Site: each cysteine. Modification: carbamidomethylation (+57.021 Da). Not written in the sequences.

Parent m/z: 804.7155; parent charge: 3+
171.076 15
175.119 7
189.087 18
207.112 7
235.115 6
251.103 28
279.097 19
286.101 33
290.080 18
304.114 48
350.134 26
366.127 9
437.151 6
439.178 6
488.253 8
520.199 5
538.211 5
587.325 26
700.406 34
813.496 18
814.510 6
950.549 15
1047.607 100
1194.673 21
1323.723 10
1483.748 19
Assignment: TSDYAYDICEFPHLIVNQAR
Estimated probability: 0.99
Mods: only the fixed ones
Elemental formula: C107H158N28O34S
Theoretical neutral mass: 2411.1216 Da
Error: +1.3 ppm
Cleavages seen: 13 of 19
Precursor neutral mass: 2411.125 Da
Marked peaks: {"y1": 175.119, "y4": 488.253, "y5": 587.325, "y6": 700.406, "y7": 813.496, "y8": 950.549, "y9": 1047.607, "y10": 1194.673, "y11": 1323.723, "y12": 1483.748, "b2": 189.087, "b3": 304.114, "b5": 538.211, "b2-H2O": 171.076, "b3-H2O": 286.101, "b5-H2O": 520.199, "internal DY-CO": 251.103, "internal DY": 279.097, "internal CE": 290.080, "internal DYA": 350.134, "internal SDY": 366.127, "internal CEF": 437.151}

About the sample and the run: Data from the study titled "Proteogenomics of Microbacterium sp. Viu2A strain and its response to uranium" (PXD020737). Sample: Microbacterium sp. Experimental condition: strain: Viu2A. Proteins were proteolysed with trypsin. The instrument was Q Exactive HF.